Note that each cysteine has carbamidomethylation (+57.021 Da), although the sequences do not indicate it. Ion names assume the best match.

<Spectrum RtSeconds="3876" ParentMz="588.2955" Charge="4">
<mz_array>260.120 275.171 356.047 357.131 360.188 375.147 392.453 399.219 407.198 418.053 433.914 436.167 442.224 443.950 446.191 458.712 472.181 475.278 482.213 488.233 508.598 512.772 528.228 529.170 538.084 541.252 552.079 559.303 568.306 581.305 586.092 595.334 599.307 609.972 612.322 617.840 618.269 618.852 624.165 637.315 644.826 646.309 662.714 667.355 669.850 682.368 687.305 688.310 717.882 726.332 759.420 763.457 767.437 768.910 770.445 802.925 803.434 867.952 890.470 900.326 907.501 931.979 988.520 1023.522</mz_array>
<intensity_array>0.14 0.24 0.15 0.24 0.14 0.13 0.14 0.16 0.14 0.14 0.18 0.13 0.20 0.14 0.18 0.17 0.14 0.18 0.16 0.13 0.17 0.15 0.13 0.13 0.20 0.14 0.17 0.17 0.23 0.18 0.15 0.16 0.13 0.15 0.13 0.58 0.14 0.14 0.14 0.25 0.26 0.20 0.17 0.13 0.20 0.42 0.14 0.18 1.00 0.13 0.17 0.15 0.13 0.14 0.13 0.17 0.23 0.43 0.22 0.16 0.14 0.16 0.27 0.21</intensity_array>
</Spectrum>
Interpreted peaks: {"y2+": 275.171, "b4-H2O+": 357.131, "b4+": 375.147, "VAEV internal": 399.219, "b5+": 488.233, "y9-H2O++": 559.303, "y9++": 568.306, "y10++": 617.840, "y11++": 682.368, "y12++": 717.882, "y13++": 767.437, "y6+": 770.445, "y14++": 802.925, "y14++ iso1": 803.434, "y7-NH3+": 890.470, "y7+": 907.501, "y16++": 931.979, "y17++": 988.520}
First choice: SDTALEEAVAEVLDHRPIEQK, 0.99
Mods: none | Formula: C100H164N28O37 | Calculated mass: 2349.1812 Da | Explained intensity: 38% | Bond coverage: 11 of 20 | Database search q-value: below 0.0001

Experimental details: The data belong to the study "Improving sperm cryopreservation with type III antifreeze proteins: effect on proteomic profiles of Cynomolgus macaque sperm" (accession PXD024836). Recorded for this sample: organism: Macaca fascicularis; material: sperm. Enzymatic digestion was performed using trypsin. Analysis was carried out on timsTOF Pro.